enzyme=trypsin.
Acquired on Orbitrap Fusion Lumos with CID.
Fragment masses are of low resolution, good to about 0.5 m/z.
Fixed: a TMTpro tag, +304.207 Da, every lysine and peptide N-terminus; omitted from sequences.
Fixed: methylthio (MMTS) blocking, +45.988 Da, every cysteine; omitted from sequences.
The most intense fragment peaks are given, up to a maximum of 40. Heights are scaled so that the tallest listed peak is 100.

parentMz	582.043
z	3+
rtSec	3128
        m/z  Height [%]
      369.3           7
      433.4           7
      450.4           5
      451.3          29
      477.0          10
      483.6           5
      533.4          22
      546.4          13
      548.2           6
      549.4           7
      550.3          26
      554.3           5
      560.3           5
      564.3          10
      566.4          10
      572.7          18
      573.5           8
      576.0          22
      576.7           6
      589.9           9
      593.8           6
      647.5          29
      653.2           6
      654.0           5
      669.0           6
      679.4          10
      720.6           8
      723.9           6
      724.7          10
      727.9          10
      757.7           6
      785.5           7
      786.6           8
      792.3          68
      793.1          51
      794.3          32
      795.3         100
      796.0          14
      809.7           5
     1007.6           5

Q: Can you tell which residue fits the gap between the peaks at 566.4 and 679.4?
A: The gap equals 113.0 and corresponds to leucine or isoleucine (L/I), which has a residue mass of 113.1.

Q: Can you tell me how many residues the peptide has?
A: A total of 7 residues.

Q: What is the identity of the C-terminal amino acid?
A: K, lysine.

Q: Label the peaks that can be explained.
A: y1 451.3, y2 566.4, y3 679.4, y4 792.3, y6 1007.6, b1(2+) 369.3, b3(2+) 477.0, b4(2+) 533.4, b5(2+) 589.9, b6(2+) 647.5, prec-18(3+) 576.0

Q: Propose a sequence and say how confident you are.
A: KQSLLDK (secure)

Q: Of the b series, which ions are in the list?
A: b1, b3, b4, b5 and b6.

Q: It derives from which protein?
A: [F-actin]-monooxygenase MICAL2 (MICAL2, O94851), residues 305 to 311; it is shared, with other genes numbering 1.

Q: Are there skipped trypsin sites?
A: It contains 1, located after K1.